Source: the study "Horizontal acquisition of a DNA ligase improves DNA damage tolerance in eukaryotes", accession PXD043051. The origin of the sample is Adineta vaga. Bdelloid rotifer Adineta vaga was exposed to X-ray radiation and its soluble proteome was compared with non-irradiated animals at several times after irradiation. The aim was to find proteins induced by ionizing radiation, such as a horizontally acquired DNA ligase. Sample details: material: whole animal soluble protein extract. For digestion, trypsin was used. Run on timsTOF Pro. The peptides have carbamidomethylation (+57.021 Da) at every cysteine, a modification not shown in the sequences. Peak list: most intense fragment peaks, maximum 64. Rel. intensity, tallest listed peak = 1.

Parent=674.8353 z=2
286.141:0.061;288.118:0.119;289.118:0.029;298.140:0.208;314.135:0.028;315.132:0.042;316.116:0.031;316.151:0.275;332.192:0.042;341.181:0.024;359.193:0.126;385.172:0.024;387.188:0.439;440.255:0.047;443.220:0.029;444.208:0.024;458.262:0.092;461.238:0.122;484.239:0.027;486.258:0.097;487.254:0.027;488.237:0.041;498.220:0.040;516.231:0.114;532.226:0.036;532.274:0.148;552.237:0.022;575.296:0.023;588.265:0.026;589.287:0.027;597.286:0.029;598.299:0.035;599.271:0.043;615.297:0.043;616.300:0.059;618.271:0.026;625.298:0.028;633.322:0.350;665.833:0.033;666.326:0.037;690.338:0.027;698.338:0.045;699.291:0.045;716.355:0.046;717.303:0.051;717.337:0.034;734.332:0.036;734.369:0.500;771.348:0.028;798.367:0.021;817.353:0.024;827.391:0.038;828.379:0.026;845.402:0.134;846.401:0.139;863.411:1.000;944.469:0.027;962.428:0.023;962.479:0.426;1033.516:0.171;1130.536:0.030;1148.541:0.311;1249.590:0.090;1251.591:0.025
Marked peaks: -
Interpretation: not identified
Measured neutral mass: 1347.656 Da